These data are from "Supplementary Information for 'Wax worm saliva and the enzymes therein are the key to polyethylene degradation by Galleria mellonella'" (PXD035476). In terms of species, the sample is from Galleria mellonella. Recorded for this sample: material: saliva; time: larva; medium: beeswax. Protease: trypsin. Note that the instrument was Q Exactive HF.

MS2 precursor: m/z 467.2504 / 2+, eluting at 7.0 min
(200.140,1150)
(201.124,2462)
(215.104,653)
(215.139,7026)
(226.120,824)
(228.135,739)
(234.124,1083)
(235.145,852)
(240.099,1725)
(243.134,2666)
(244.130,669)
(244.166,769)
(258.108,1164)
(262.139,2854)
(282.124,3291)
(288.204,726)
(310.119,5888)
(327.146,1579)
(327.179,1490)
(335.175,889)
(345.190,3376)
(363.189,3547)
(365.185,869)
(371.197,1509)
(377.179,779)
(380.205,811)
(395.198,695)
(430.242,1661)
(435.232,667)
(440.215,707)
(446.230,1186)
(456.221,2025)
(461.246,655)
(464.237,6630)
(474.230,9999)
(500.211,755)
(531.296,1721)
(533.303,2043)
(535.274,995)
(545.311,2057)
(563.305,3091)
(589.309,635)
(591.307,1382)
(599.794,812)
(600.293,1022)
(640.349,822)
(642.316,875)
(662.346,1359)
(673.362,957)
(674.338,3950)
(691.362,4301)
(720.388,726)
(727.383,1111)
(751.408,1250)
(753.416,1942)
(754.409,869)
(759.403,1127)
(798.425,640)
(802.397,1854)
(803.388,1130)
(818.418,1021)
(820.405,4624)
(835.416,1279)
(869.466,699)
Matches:
* IEQVTTDK | 0.99
PTMs: none
Formula: C39H68N10O16
Calculated mass: 932.4815 Da
Mass error: +5.1 ppm
Intensity explained: 39%
Protein's organism: Galleria mellonella
Residues the ladder does not order: D7-K8
Ion assignments:
(200.140,1150) <?>
(201.124,2462) <?>
(215.104,653) <?>
(215.139,7026) <a(2)>
(226.120,824) <?>
(228.135,739) <?>
(234.124,1083) <?>
(235.145,852) <?>
(240.099,1725) <?>
(243.134,2666) <b(2)>
(244.130,669) <y(2)-H2O>
(244.166,769) <?>
(258.108,1164) <?>
(262.139,2854) <y(2)>
(282.124,3291) <?>
(288.204,726) <?>
(310.119,5888) <?>
(327.146,1579) <?>
(327.179,1490) <?>
(335.175,889) <?>
(345.190,3376) <?>
(363.189,3547) <y(3)>
(365.185,869) <?>
(371.197,1509) <b(3)>
(377.179,779) <?>
(380.205,811) <?>
(395.198,695) <?>
(430.242,1661) <?>
(435.232,667) <?>
(440.215,707) <?>
(446.230,1186) <y(4)-H2O>
(456.221,2025) <?>
(461.246,655) <?>
(464.237,6630) <y(4)>
(474.230,9999) <?>
(500.211,755) <?>
(531.296,1721) <?>
(533.303,2043) <?>
(535.274,995) <?>
(545.311,2057) <?>
(563.305,3091) <y(5)>
(589.309,635) <?>
(591.307,1382) <?>
(599.794,812) <?>
(600.293,1022) <?>
(640.349,822) <?>
(642.316,875) <?>
(662.346,1359) <?>
(673.362,957) <y(6)-H2O>
(674.338,3950) <y(6)-NH3>
(691.362,4301) <y(6)>
(720.388,726) <?>
(727.383,1111) <?>
(751.408,1250) <?>
(753.416,1942) <?>
(754.409,869) <?>
(759.403,1127) <?>
(798.425,640) <?>
(802.397,1854) <y(7)-H2O>
(803.388,1130) <y(7)-NH3>
(818.418,1021) <?>
(820.405,4624) <y(7)>
(835.416,1279) <?>
(869.466,699) <?>